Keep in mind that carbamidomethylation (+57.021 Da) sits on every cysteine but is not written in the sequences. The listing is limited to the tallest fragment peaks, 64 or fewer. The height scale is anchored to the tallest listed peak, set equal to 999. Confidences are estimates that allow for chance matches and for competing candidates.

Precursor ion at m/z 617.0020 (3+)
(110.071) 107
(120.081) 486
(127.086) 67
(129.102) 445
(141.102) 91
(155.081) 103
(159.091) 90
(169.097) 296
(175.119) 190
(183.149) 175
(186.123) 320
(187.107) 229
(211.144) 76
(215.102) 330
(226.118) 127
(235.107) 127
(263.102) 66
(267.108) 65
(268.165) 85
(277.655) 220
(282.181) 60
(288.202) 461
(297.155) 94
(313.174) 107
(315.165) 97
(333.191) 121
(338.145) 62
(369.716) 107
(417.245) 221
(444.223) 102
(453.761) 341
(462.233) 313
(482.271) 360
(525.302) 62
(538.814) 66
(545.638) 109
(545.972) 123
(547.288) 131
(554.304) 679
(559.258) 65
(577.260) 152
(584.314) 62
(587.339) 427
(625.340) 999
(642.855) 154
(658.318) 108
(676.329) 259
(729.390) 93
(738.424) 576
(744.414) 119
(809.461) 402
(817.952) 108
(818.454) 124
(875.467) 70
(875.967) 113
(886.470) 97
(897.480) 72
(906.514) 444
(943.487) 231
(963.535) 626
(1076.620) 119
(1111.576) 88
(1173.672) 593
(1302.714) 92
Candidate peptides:
1. VDFGKEPLGPALAHELR 0.99
Modifications: none; Bonds covered: 15 of 16; From protein: Methanethiol oxidase (SELENBP1, Q13228); Protein's organism: Homo sapiens
Peak assignments:
ion	m/z
y1	175.119
y2	288.202
y3	417.245
y4	554.304
y4^2+	277.655
y5	625.340
y5^2+	313.174
y6	738.424
y6^2+	369.716
y7	809.461
y8	906.514
y8^2+	453.761
y9	963.535
y9^2+	482.271
y10	1076.620
y10^2+	538.814
y11	1173.672
y11^2+	587.339
y12	1302.714
y14^2+	744.414
y15^2+	817.952
y15^3+	545.638
y16^2+	875.467
b2	215.102
b5	547.288
b6	676.329
b8	886.470
b9	943.487
b11	1111.576
y12-18^2+	642.855
b6-18	658.318
a2	187.107
internal GP-28	127.086
internal PA-28	141.102
internal GP	155.081
internal PA	169.097
internal PL-28	183.149
internal GK	186.123
internal PL	211.144
internal GPA	226.118
internal DF-28	235.107
internal DF	263.102
internal HE	267.108
internal PLG	268.165
internal PAL	282.181
internal GKE-18	297.155
internal GKE	315.165
internal FGK	333.191
internal AHE	338.145
internal FGKE	462.233
imm(H)	110.071
imm(F)	120.081
y15^3+ M+1	545.972
y15^2+ M+1	818.454
y16^2+ M+1	875.967

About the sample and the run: The specimen is from Homo sapiens. The spectra were recorded with HCD fragmentation.